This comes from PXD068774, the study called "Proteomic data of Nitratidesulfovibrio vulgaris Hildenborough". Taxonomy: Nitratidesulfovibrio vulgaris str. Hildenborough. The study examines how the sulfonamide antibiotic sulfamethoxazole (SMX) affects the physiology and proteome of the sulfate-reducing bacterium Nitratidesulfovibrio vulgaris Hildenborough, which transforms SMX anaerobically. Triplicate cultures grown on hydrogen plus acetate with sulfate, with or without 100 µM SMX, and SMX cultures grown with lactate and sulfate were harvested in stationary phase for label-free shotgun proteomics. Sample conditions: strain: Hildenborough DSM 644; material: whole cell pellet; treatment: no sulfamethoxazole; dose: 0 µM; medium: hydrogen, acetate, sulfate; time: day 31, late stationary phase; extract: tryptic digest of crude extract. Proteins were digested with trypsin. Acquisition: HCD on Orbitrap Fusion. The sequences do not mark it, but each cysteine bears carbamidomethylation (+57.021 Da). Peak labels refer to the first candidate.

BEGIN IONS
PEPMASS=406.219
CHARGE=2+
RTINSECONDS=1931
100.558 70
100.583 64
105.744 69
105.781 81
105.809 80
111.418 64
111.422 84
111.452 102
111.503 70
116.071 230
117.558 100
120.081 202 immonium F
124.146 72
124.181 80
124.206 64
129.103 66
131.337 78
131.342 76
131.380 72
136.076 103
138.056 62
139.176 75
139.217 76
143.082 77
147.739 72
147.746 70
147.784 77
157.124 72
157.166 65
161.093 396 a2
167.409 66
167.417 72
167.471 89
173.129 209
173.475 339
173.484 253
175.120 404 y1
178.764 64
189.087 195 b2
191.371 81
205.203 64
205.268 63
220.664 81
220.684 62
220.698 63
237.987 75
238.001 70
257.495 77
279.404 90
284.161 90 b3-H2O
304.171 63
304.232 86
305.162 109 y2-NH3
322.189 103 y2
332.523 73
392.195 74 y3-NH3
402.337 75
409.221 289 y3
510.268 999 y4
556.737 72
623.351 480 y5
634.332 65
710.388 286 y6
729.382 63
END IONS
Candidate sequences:
1. TSITSFR | 99%
Chemical formula: C35H58N10O12 | Calculated mass: 810.4236 Da | Matched intensity: 44% | Protein match: 2-dehydro-3-deoxyphosphooctonate aldolase (kdsA, P61654) | Location: 62-68 | Stretches of unproven order: none